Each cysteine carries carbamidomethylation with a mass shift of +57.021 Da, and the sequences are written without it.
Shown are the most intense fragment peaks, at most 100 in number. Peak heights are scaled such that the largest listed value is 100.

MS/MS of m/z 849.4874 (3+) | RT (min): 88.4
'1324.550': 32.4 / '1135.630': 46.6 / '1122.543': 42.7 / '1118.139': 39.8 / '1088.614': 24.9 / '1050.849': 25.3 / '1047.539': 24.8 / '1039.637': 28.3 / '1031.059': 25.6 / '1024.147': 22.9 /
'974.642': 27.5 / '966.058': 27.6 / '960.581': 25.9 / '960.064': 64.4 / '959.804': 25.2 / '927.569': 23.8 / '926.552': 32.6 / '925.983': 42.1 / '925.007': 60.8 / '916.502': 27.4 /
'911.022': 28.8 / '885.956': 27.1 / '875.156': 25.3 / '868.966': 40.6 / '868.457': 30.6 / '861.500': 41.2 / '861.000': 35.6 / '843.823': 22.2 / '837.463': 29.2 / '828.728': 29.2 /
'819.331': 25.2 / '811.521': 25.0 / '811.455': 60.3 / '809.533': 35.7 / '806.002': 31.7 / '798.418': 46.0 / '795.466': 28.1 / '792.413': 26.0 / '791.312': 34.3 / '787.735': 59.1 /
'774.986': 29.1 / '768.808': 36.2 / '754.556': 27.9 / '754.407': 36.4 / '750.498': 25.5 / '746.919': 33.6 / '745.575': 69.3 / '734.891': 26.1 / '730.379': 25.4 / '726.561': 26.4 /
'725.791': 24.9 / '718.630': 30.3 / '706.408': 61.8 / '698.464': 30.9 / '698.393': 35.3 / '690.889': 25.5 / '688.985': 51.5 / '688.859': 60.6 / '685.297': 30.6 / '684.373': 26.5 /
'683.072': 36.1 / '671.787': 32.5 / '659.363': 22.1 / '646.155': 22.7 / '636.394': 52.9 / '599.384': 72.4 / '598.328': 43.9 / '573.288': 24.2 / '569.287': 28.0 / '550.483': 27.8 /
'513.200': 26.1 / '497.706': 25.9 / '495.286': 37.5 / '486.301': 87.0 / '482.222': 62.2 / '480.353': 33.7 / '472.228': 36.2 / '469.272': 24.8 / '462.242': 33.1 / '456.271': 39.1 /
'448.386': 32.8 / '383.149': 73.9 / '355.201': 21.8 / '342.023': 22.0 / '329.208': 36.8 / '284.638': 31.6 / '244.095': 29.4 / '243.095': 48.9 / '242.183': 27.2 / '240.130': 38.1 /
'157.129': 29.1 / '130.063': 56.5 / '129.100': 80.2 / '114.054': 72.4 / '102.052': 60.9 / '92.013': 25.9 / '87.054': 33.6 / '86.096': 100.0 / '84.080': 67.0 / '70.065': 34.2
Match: [+42.0106]-AEASVKPTPVLKDELDIVIPTIR
Conf.: 0.99
Modified residues: acetylation on the N-terminus
Formula: C115H196N28O36
Explained intensity: 34%
Cleavages seen: 12 of 22
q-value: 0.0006
Source protein: UDP-arabinopyranose mutase (L484_026453, W9QNZ0)
Location: 2-24
Measured neutral mass: 2545.440 Da
Annotated peaks:
immonium L/I: 86.096
y4: 486.301
b4-H2O: 383.149
y5: 599.384
b1: 114.054
immonium K-NH3: 84.080
y17++: 960.064
b5-H2O: 482.222
y12++: 706.408
b17++: 925.007
b2: 243.095
b11: 1135.630
y15++ isotope: 861.500
b16++ isotope: 868.966
b14++: 754.407
y15++: 861.000
immonium P: 70.065
b9++: 462.242
y8: 926.552
y6: 698.464
b16++: 868.457
y9: 1039.637
b17-NH3++: 916.502
b19++: 1031.059
y7: 811.521
y4-NH3: 469.272
precursor-NH3+++: 843.823

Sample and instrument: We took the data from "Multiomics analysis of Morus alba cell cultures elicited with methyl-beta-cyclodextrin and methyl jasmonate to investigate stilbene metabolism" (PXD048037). Sample: Morus alba. The sample: material: suspension culture cells; extract: total protein, phenol extraction, tryptic digest; time: 72 h. The protease used was trypsin. Spectra were acquired by CID fragmentation; the instrument was 6550 iFunnel Q-TOF LC/MS.